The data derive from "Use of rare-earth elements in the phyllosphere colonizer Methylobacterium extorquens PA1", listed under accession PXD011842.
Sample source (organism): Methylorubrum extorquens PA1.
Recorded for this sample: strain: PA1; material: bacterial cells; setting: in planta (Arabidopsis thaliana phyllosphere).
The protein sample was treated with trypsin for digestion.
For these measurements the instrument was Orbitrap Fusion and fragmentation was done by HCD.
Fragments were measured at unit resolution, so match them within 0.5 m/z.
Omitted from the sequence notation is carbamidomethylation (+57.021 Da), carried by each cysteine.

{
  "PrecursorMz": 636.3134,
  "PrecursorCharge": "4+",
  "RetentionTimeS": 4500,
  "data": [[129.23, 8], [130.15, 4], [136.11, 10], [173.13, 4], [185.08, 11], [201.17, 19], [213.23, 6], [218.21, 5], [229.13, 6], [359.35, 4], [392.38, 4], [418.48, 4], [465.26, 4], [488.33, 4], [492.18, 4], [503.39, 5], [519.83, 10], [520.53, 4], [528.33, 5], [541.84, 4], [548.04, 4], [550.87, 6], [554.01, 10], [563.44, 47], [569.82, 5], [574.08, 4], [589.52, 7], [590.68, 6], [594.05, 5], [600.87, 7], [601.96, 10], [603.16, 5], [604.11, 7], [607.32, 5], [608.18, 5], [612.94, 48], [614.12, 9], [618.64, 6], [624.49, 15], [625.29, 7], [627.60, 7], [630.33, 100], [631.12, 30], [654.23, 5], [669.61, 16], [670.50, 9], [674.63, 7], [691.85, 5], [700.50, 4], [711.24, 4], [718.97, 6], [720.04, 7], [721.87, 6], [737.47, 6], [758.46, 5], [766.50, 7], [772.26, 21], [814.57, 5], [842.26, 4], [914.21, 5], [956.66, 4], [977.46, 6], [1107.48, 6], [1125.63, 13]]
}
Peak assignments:
mz,ion
218.21,y2 +AK
503.39,y4 +RE
737.47,y6 +AY
519.83,y9^2 +GED
1125.63,y10 +S
563.44,y10^2
612.94,y11^2 +V
669.61,y12^2 +L
718.97,y13^2 +V
229.13,b2 +DL
392.38,b3 +Y
977.46,b8
554.01,b9^2 +E
129.23,y1-18
1107.48,y10-18
201.17,a2 or y2-17
772.26,y20^3 or b14-18^2
136.11,imm(Y)
Proposed peptides:
* DLYNKDLDEVLVSGEDAYREAK, probability 99%
Modifications: none | Elemental formula: C110H172N28O41 | Explained intensity: 39% | Source protein: Ribonuclease E (rne, A0AAX3WBP7) | Position in protein: 489-510 | Taxon: Methylorubrum extorquens